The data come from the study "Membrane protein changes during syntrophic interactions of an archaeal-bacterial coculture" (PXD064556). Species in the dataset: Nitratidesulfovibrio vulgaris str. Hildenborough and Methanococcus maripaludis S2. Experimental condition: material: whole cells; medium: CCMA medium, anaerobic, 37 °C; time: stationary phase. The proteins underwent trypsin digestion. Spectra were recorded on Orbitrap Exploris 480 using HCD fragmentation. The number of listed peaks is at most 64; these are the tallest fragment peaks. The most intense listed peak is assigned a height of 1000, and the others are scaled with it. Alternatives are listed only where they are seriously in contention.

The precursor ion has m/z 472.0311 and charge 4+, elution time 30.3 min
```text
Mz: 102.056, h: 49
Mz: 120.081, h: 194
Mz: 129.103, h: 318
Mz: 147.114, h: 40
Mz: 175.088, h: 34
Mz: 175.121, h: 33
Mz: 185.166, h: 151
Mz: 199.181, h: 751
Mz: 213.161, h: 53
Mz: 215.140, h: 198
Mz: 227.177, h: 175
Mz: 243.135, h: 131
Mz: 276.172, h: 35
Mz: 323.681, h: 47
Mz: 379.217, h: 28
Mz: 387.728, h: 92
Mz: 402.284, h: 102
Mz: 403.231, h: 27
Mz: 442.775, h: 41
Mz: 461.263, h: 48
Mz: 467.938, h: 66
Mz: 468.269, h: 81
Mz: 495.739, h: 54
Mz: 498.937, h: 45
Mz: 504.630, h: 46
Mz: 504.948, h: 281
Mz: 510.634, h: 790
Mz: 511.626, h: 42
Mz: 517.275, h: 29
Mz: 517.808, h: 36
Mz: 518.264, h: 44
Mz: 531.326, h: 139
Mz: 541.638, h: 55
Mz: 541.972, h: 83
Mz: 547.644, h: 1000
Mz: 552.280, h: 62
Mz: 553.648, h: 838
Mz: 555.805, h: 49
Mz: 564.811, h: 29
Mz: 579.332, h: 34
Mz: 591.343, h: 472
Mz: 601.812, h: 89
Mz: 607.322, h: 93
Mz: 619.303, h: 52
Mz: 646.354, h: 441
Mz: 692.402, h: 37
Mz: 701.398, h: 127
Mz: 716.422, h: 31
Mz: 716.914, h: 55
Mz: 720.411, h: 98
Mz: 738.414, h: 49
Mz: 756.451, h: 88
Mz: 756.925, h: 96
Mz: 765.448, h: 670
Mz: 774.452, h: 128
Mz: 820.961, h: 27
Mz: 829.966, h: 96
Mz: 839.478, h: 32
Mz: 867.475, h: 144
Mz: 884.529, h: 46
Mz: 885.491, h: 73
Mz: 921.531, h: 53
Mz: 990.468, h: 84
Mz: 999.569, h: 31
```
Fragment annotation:
- 147.114: y1 +K
- 402.284: y3 +VR
- 531.326: y4 +E
- 646.354: y5 +D
- 323.681: y5^2+
- 774.452: y6 +K
- 387.728: y6^2+
- 461.263: y7^2+ +F
- 517.808: y8^2+ +L
- 716.914: y11^2+ +LRE
- 765.448: y12^2+ +P
- 510.634: y12^3+
- 829.966: y13^2+ +E
- 553.648: y13^3+
- 591.343: y14^3+ +I
- 227.177: b2 +LI
- 129.103: y1-H2O
- 379.217: y6-NH3^2+
- 820.961: y13-H2O^2+
- 199.181: a2
- 215.140: int IE-CO
- 243.135: int IE
- 276.172: int FK
- 102.056: imm(E)
- 120.081: imm(F)
ID: LIEPLRELFKDEVRK [99%]
Modifications: none | Formula: C86H145N23O24 | Theoretical neutral mass: 1884.0833 Da | Error: +6.4 ppm | Intensity explained: 62% | Bonds covered: 11 of 14 | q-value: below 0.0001 | Measured neutral mass: 1884.095 Da | Order taken from the database: L5-E7, V13-R14